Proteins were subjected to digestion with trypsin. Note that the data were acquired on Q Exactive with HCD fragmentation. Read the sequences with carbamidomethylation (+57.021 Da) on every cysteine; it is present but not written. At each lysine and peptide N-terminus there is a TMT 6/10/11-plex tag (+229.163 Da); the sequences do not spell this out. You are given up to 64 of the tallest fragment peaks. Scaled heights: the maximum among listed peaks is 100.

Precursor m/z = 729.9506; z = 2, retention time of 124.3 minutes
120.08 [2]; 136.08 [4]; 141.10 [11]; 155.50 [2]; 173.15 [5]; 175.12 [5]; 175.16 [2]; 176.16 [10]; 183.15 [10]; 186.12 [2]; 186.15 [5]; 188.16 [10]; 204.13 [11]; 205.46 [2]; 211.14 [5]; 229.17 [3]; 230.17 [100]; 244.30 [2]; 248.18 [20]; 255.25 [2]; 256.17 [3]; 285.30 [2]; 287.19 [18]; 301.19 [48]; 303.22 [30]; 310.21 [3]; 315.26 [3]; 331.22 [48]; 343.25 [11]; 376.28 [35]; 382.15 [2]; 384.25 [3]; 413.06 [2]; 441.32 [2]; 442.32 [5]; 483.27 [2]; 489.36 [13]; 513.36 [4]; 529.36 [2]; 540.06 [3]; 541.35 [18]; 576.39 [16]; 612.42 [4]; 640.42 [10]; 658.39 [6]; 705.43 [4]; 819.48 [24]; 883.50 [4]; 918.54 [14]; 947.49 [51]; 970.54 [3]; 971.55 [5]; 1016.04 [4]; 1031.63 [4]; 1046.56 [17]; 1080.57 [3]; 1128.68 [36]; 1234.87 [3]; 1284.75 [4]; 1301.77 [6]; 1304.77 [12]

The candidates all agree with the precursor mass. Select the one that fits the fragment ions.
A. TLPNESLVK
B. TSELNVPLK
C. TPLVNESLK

TPLVNESLK, choice C.

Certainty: near certain
Fragment annotation:
230.17 tag ion
303.22 a1
310.21 PLV internal
331.22 b1
376.28 y1
489.36 y2
513.36 a3
541.35 b3
576.39 y3
612.42 a4
640.42 b4
705.43 y4
819.48 y5
883.50 b6
918.54 y6
970.54 b7
1031.63 y7
1128.68 y8